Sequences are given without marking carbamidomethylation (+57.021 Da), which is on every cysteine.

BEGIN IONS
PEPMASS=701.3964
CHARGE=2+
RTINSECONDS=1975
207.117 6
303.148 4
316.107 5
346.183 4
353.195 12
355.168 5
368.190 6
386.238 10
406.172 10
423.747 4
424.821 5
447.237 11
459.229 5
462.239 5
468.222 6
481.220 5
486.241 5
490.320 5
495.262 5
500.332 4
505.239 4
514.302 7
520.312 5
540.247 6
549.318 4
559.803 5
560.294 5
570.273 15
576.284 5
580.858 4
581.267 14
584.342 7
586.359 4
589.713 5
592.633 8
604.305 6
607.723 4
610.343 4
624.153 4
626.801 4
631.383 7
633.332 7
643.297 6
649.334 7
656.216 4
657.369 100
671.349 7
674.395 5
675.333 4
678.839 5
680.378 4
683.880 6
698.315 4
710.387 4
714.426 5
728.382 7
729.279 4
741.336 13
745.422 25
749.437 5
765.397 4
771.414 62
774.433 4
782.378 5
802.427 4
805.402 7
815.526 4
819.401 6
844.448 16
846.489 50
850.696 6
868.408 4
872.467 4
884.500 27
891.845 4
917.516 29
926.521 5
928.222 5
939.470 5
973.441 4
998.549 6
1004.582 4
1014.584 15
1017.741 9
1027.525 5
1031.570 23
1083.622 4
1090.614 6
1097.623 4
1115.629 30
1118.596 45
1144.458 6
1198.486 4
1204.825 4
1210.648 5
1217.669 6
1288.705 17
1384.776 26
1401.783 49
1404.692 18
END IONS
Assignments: 657.369 -> y6, 771.414 -> y7, 1401.783 -> parent, 1118.596 -> y10, 884.500 -> y8, 745.422 -> b7, 1031.570 -> y9, 1288.705 -> y12, 631.383 -> b6, 1217.669 -> y11, 462.239 -> internal SFLN, 559.803 -> y10^2, 1210.648 -> b12-NH3, 346.183 -> y3
Suggested sequence: LAVSFLNPTLNGR, high, 99%
Modified residues: none | Chemical formula: C63H104N18O18 | Monoisotopic mass: 1400.7776 Da | Error: +0.5 ppm | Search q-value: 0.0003 | Order not shown by the fragments: P8-L10, N11-R13

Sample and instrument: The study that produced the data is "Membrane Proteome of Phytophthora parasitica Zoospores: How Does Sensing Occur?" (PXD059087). The sample was prepared from Phytophthora nicotianae. The sample: material: zoospore flagella membrane fraction; time: zoospore stage; medium: V8 liquid medium, then 2% water agar for 7 days, zoospores released in water; extract: membrane-enriched (Mem-PER), SDS-PAGE gel band in-gel tryptic digest. Proteins were proteolysed with trypsin. Measured on timsTOF Pro.